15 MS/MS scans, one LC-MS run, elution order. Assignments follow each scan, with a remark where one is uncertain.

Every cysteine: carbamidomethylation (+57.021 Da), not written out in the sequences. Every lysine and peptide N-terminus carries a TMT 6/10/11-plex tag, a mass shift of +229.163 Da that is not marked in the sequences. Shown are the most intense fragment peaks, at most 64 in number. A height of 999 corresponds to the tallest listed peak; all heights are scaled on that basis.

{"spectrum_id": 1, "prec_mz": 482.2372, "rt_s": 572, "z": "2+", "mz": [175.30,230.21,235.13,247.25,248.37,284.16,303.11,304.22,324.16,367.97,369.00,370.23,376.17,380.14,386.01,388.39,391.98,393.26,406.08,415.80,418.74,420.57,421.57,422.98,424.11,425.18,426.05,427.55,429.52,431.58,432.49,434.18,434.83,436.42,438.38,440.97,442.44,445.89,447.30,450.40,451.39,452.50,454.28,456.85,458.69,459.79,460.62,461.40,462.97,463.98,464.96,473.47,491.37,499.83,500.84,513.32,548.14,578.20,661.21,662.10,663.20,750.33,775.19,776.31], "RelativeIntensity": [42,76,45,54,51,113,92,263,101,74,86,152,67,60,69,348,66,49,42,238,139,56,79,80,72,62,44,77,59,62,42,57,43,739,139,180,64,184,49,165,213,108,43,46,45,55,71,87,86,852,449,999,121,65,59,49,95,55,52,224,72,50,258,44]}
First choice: ADGGDGSR
Match probability: 0.25
Fragment ions:
- 175.30: y1
- 388.39: a2
- 434.18: y4
- 473.47: prec-H2O²⁺
- 491.37: y5
- 548.14: y6

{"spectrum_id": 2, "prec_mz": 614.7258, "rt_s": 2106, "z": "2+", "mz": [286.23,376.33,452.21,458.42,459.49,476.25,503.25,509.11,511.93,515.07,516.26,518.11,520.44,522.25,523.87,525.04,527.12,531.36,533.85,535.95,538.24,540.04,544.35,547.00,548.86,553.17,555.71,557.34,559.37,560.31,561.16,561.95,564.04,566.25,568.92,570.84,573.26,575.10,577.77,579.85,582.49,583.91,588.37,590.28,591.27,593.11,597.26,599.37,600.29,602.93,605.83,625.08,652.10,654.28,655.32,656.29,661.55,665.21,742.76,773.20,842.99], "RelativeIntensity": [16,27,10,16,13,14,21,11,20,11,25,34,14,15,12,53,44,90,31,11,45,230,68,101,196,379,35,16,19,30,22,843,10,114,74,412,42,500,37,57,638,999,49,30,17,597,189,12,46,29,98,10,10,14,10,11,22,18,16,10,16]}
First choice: unassigned

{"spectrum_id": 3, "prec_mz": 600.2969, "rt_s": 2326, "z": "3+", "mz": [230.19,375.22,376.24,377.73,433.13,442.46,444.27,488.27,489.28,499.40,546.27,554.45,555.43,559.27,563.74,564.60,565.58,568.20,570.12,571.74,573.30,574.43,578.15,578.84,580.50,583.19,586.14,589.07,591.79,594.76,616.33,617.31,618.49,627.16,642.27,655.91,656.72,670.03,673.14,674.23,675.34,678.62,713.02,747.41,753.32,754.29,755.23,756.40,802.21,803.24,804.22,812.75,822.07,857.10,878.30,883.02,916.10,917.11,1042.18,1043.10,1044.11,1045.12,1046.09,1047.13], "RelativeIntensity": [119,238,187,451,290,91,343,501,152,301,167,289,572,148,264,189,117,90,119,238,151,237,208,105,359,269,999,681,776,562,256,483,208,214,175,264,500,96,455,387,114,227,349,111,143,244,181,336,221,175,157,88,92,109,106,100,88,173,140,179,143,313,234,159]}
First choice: unknown

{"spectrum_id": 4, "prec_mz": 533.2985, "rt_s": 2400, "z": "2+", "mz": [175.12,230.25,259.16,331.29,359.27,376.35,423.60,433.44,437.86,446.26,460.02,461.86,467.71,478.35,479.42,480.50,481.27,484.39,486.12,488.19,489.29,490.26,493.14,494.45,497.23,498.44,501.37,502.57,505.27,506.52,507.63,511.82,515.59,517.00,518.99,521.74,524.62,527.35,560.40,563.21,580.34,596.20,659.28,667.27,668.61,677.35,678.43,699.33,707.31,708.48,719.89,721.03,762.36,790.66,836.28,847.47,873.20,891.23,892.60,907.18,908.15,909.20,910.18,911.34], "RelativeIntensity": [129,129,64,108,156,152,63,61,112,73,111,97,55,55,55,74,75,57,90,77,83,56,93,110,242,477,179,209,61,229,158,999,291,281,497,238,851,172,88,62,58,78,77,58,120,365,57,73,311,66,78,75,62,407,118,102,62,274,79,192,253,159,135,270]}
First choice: EFGNLTR
Match probability: 0.80
Fragment ions:
- 175.12: y1
- 259.16: y2-NH3
- 331.29: a1
- 359.27: b1
- 478.35: a2
- 488.19: b2-H2O
- 506.52: b2
- 524.62: prec-H2O²⁺
- 560.40: y5
- 563.21: b3
- 659.28: b4-H2O
- 677.35: b4
- 678.43: b4 13C
- 707.31: y6
- 708.48: y6 13C
- 790.66: b5

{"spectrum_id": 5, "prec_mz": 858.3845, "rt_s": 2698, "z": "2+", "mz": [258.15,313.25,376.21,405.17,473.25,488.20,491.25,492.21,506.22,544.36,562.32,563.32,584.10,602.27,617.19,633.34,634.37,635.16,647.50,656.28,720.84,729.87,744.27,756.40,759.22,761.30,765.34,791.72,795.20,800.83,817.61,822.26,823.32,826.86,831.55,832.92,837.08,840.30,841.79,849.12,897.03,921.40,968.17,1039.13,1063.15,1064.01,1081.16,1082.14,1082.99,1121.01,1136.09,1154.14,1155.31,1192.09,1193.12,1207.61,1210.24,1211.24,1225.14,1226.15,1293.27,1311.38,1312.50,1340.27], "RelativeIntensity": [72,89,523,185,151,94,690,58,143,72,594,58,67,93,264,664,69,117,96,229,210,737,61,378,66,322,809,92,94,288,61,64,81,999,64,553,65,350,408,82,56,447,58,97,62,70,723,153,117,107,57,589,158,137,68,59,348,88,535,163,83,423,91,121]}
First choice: unidentified

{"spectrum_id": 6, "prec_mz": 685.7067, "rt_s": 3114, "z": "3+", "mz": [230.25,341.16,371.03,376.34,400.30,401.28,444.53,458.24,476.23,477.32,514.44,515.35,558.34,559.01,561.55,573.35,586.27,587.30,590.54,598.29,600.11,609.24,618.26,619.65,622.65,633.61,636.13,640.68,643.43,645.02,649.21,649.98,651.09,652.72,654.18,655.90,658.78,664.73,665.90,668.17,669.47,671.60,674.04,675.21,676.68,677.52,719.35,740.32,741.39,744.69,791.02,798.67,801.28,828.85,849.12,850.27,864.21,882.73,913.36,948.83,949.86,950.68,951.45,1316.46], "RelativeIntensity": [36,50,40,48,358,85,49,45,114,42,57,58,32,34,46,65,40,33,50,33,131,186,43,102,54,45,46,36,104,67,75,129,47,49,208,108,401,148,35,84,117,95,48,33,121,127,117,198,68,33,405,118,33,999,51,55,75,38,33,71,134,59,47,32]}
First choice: RQCLQLSTVPGADPQR
Match probability: 0.80
Fragment ions:
- 400.30: y3
- 401.28: y3 13C
- 515.35: y4
- 558.34: b7²⁺
- 586.27: y5
- 600.11: b8-H2O²⁺
- 609.24: b8²⁺
- 643.43: y6
- 658.78: b9²⁺
- 740.32: y7
- 741.39: y7 13C
- 828.85: b13²⁺

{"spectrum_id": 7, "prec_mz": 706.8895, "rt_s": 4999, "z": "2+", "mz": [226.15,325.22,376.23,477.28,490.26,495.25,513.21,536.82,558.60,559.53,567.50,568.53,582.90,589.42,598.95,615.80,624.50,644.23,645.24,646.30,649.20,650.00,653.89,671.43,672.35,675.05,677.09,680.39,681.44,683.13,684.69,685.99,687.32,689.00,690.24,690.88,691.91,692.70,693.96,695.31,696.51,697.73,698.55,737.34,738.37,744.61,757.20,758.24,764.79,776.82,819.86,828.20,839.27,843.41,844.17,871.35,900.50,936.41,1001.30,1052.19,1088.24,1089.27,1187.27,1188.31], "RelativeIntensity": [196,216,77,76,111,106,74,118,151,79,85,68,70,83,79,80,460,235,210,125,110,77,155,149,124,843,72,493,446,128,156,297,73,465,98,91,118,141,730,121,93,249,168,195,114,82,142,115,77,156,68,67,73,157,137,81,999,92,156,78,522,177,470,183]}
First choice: none found

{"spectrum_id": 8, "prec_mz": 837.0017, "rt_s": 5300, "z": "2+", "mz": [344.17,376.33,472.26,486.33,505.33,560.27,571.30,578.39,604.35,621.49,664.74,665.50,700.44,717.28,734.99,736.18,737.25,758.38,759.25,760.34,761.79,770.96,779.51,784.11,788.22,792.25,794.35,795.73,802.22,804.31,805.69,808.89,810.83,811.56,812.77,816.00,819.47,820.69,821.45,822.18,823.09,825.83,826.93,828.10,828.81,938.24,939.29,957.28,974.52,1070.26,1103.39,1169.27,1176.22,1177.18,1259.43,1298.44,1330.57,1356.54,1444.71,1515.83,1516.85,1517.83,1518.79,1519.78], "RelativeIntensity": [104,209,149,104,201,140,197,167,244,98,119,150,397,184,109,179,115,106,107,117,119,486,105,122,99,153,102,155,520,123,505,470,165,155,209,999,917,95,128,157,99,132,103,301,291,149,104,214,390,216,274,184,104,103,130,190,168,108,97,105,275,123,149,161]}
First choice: no peptide assigned

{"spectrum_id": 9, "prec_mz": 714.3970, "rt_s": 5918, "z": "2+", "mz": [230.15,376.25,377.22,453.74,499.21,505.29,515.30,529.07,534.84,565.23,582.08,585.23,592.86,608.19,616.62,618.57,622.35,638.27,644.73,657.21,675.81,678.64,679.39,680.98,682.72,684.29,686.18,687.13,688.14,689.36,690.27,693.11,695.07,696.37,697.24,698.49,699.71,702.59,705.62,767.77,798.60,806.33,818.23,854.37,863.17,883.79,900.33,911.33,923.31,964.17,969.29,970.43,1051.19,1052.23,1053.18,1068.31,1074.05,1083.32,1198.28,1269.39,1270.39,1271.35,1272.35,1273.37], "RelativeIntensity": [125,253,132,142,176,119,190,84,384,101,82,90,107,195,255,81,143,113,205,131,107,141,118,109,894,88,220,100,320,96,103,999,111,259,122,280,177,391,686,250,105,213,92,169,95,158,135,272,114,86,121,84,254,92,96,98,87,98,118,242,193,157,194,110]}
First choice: FSTQIYNLGR
Match probability: 0.99
PTMs: only the fixed ones
Monoisotopic mass: 1426.7772 Da
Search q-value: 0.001
From protein: Lysyl oxidase homolog 4 (LOXL4, Q96JB6)
Residues whose order the peaks leave open: L8-R10
Fragment ions:
- 565.23: b3
- 693.11: b4
- 705.62: prec-H2O²⁺
- 806.33: b5
- 863.17: y7
- 964.17: y8
- 969.29: b6
- 970.43: b6 13C
- 1051.19: y9
- 1052.23: y9 13C
- 1083.32: b7

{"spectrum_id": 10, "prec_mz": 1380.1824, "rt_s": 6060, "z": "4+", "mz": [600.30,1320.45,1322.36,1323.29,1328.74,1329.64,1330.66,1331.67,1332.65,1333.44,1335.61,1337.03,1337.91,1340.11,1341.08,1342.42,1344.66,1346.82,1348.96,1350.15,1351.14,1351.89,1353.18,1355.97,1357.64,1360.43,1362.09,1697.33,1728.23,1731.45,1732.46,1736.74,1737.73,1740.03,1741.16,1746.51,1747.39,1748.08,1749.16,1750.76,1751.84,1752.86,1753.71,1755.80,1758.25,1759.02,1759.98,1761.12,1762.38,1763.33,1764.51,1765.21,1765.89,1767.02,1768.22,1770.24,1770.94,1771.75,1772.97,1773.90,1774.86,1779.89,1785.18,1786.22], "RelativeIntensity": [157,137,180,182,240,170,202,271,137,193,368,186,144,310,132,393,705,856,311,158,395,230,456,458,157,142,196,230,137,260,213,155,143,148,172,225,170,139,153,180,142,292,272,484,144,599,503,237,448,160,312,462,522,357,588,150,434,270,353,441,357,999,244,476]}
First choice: no confident match

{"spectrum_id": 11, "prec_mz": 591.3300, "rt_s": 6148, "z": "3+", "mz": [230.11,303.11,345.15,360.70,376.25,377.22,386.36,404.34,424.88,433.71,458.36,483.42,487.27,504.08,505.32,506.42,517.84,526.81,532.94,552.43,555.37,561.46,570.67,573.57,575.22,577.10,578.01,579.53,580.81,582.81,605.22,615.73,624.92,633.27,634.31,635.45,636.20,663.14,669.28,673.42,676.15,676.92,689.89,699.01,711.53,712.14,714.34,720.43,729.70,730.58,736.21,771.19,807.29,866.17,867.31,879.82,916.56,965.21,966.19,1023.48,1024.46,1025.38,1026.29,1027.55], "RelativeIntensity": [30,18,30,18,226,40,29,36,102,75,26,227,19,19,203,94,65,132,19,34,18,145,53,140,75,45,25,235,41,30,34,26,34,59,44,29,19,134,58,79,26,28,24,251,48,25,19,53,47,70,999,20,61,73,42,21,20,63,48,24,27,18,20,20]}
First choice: VTFMSAVSSQEK
Match probability: 0.99
PTMs: only the fixed ones
Monoisotopic mass: 1770.9592 Da
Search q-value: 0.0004
From protein: Leucyl-cystinyl aminopeptidase (LNPEP, Q9UIQ6)
Residues whose order the peaks leave open: V1-A6
Fragment ions:
- 376.25: y1
- 377.22: y1 13C
- 424.88: b6-H2O²⁺
- 433.71: b6²⁺
- 483.42: b7²⁺
- 505.32: y2
- 526.81: b8²⁺
- 561.46: b9-H2O²⁺
- 633.27: y3
- 663.14: y10-H2O²⁺ or y10-NH3²⁺
- 699.01: b11²⁺
- 720.43: y4
- 807.29: y5

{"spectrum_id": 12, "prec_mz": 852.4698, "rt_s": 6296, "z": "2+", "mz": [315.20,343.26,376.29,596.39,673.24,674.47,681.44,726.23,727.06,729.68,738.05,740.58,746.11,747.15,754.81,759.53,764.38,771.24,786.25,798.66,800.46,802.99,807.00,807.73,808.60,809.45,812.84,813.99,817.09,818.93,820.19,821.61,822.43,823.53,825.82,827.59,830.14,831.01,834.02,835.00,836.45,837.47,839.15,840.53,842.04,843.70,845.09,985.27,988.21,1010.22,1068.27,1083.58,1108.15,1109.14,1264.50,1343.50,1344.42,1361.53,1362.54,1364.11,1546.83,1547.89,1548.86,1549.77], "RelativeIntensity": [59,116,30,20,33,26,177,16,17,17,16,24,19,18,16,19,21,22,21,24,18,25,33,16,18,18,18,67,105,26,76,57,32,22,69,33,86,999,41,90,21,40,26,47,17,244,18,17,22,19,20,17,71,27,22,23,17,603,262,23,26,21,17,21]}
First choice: IPGVGSLSQSTICR
Match probability: 0.90
PTMs: only the fixed ones
Monoisotopic mass: 1702.9239 Da
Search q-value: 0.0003
Residues whose order the peaks leave open: G3-S6, L7-S8, Q9-R14
Fragment ions:
- 315.20: a1
- 343.26: b1
- 681.44: y13²⁺
- 740.58: b6
- 764.38: y6
- 843.70: prec-H2O²⁺
- 1264.50: y12
- 1343.50: y13-H2O
- 1344.42: y13-H2O 13C
- 1361.53: y13
- 1362.54: y13 13C

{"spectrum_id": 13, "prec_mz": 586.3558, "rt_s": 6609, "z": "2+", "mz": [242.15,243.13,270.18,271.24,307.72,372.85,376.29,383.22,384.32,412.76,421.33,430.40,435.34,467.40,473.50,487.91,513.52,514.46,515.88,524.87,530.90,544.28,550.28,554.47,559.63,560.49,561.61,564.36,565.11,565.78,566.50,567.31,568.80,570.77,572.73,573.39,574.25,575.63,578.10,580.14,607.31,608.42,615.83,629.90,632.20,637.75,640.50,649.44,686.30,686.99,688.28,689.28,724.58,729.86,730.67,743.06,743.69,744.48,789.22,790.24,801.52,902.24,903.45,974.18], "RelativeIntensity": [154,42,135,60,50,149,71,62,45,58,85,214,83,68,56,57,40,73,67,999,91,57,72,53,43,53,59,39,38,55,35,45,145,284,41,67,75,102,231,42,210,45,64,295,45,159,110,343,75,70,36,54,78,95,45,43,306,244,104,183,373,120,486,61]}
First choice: unassigned

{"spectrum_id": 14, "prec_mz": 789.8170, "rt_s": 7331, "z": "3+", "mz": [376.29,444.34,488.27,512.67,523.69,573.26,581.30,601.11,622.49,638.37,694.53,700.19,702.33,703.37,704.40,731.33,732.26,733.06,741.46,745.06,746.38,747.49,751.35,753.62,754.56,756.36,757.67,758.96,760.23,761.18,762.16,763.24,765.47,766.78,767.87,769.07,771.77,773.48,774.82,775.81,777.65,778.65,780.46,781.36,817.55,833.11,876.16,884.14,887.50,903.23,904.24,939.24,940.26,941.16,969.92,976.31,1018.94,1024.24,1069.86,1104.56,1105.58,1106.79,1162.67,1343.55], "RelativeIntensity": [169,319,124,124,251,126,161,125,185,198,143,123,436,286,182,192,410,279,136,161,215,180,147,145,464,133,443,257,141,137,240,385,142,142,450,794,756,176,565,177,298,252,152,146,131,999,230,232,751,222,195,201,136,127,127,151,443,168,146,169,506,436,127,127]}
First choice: TPYLGDVAVVVHPGKK
Match probability: 0.99
PTMs: only the fixed ones
Monoisotopic mass: 2366.4294 Da
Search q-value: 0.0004
From protein: Dihydropyrimidinase-related protein 5 (DPYSL5, Q9BPU6)
Residues whose order the peaks leave open: P2-D6, V7-A8, P13-K16
Fragment ions:
- 444.34: y4²⁺
- 512.67: y5²⁺
- 523.69: b8²⁺
- 573.26: b9²⁺
- 622.49: b10²⁺
- 746.38: y10²⁺
- 780.46: b13-H2O²⁺
- 876.16: b6
- 887.50: y4
- 1018.94: y15²⁺
- 1024.24: y5
- 1105.58: y6-H2O
- 1343.55: b11

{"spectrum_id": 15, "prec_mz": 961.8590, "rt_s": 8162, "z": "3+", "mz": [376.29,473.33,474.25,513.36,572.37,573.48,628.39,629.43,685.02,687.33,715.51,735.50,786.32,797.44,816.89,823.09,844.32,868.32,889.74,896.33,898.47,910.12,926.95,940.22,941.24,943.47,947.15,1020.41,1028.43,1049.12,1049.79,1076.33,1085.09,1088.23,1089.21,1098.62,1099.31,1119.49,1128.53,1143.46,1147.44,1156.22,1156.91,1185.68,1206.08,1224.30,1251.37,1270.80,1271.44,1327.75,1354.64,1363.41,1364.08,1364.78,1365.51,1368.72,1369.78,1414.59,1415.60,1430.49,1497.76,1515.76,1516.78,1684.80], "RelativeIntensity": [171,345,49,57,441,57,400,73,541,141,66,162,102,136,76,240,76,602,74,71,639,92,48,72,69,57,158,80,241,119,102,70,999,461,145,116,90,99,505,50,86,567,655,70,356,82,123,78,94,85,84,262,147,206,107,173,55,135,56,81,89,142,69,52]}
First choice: LGLDSEEDYYTPQKVDVPK
Match probability: 0.99
PTMs: only the fixed ones
Monoisotopic mass: 2882.5522 Da
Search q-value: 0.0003
From protein: Serine/threonine-protein kinase Nek9 (NEK9, Q8TD19)
Residues whose order the peaks leave open: G2-L3, E7-D8, P12-K14
Fragment ions:
- 376.29: y1
- 473.33: y2
- 474.25: y2 13C
- 513.36: b3
- 572.37: y3
- 573.48: y3 13C
- 628.39: b4
- 629.43: b4 13C
- 685.02: y8²⁺
- 687.33: y4
- 715.51: b5
- 735.50: y9²⁺
- 816.89: y10²⁺
- 844.32: b6
- 889.74: y11-H2O²⁺
- 898.47: y11²⁺
- 947.15: y12-H2O²⁺
- 1020.41: y13²⁺
- 1049.79: b14²⁺
- 1085.09: y14²⁺
- 1099.31: b15²⁺
- 1128.53: y15²⁺
- 1156.91: b16²⁺
- 1206.08: b17²⁺
- 1271.44: y18²⁺
- 1368.72: y8
- 1369.78: y8 13C
- 1414.59: b10
- 1415.60: b10 13C
- 1497.76: b11-H2O
- 1515.76: b11
- 1516.78: b11 13C

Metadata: Origin (species): Homo sapiens. The sample: run type: fraction series; material: hiPSC-derived pancreatic endocrine cells and adult pancreatic islets (mixed in TMT pool); extract: basic pH reversed-phase peptide fraction. Enzyme: trypsin. Spectra were recorded on Orbitrap Fusion using CID fragmentation. Fragment tolerance: 0.5 m/z.